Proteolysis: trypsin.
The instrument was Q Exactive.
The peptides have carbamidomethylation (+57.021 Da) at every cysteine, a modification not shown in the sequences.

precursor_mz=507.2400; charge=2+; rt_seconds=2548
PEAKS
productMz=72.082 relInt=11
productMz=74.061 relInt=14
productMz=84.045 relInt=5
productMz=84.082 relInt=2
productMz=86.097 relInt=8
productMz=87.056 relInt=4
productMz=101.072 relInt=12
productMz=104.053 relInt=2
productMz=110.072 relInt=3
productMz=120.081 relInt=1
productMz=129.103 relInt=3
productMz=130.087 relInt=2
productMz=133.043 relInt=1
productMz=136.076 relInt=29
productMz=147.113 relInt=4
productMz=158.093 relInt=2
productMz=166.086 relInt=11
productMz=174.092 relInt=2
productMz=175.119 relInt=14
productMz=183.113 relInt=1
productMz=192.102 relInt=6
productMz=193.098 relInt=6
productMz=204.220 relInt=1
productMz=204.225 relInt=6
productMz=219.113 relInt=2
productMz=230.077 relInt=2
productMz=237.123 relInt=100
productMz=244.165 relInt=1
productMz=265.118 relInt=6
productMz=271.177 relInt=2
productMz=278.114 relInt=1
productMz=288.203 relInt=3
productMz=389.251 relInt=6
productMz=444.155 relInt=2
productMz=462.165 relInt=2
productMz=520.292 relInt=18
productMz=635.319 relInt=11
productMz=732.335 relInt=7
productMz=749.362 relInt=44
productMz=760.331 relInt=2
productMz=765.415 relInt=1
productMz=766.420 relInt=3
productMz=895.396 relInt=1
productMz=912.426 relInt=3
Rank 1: TYNDMTIR
Estimated confidence: secure
Not ruled out: none found
Modifications: none
Calculated mass: 1012.4648 Da
Precursor error: +0.7 ppm
Matched intensity: 75%
Backbone bonds with an ion: 7 of 7
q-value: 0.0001
Precursor neutral mass: 1012.465 Da
Stretches of unproven order: none
Explained peaks: y(1) = 175.119; y(2) = 288.203; y(3) = 389.251; y(4) = 520.292; y(5) = 635.319; y(6) = 749.362; y(7) = 912.426; b(2) = 265.118; y(1)-NH3 = 158.093; y(2)-NH3 = 271.177; y(6)-NH3 = 732.335; y(7)-NH3 = 895.396; a(1) = 74.061; a(2) = 237.123; ND internal = 230.077; YN internal = 278.114; NDMT internal = 462.165; immonium L/I = 86.097; immonium N = 87.056; immonium M = 104.053; immonium Y = 136.076